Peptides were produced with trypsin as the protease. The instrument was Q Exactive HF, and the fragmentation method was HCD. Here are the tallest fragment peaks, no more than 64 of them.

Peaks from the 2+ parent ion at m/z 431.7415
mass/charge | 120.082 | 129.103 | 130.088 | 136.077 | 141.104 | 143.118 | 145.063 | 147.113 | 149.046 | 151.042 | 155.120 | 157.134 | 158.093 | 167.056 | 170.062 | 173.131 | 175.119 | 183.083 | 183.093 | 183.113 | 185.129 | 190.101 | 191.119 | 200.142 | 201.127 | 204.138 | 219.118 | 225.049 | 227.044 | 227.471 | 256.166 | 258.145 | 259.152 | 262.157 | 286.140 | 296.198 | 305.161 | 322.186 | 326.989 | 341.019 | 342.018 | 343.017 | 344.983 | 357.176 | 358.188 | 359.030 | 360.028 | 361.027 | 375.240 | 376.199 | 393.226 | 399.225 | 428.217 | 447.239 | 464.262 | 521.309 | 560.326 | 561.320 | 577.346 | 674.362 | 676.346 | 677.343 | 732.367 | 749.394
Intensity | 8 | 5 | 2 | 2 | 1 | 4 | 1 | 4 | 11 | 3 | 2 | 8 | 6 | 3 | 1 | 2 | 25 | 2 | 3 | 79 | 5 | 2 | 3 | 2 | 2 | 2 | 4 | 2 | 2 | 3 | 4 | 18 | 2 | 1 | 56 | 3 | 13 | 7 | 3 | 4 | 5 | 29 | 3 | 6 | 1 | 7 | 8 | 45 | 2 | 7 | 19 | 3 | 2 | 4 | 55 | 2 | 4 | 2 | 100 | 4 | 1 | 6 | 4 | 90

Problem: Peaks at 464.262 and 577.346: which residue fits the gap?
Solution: Observed 113.084, residue mass 113.084, matched to leucine or isoleucine (L/I).

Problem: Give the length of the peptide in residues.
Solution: Peptide length = 7 residues.

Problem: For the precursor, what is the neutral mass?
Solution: Neutral mass: 861.468 Da; formula: (m/z − 1.00728) × 2.

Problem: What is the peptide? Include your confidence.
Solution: LD[Carbamidomethyl]LAAFR
Probability: 90%

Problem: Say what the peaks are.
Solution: imm F = 120.082; internal-LA-CO = 157.134; y1-NH3 = 158.093; y1 = 175.119; internal-LA = 185.129; internal-LAA = 256.166; a2 = 258.145; b2 = 286.140; y2-NH3 = 305.161; y2 = 322.186; internal-D[Carbamidomethyl]LA = 357.176; y3-NH3 = 376.199; y3 = 393.226; b3 = 399.225; internal-D[Carbamidomethyl]LAA = 428.217; y4-NH3 = 447.239; y4 = 464.262; y5-NH3 = 560.326; y5 = 577.346; y6-NH3 = 732.367; y6 = 749.394

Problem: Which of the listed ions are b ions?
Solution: b2 and b3.